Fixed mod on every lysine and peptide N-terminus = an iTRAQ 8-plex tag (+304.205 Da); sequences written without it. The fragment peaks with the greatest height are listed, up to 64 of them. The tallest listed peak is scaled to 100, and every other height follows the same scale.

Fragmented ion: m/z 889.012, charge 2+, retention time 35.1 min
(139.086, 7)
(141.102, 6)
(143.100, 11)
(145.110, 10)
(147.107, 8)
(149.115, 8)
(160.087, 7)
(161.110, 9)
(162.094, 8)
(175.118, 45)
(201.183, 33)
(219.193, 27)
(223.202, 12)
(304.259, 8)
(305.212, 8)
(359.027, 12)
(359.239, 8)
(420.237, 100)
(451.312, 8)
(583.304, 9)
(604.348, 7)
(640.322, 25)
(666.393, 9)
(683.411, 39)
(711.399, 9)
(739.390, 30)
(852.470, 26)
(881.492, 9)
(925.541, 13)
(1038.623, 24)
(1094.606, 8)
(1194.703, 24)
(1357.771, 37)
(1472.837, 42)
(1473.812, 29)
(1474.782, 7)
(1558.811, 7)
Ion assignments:
| m/z | ion |
|---|---|
| 175.118 | y1 +R |
| 359.239 | y3 +AL |
| 683.411 | y7 |
| 925.541 | y9 +LE |
| 1038.623 | y10 +L |
| 1194.703 | y12 +GV |
| 1357.771 | y13 +Y |
| 420.237 | b1 +D |
| 583.304 | b2 +Y |
| 640.322 | b3 +G |
| 739.390 | b4 +V |
| 852.470 | b5 +L |
| 1094.606 | b7 +LE |
| 666.393 | y7-17 |
| 305.212 | tag ion |
Peptide candidates:
#1 DYGVLLEGPGIALR | near certain
Monoisotopic mass: 1776.0088 Da
Bond coverage: 8 of 13
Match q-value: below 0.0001

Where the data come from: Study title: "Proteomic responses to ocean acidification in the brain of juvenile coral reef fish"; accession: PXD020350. The sample is from Acanthochromis polyacanthus. Sample details: material: whole brain; time: juvenile, 5 weeks old; extract: protein, tryptic peptides, SCX fractionated; mixed channels: control and elevated CO2 (short-term, long-term, inter-generational) for sensitive and tolerant parental phenotypes. The peptides come from proteins digested with trypsin. Instrument used: Q Exactive HF.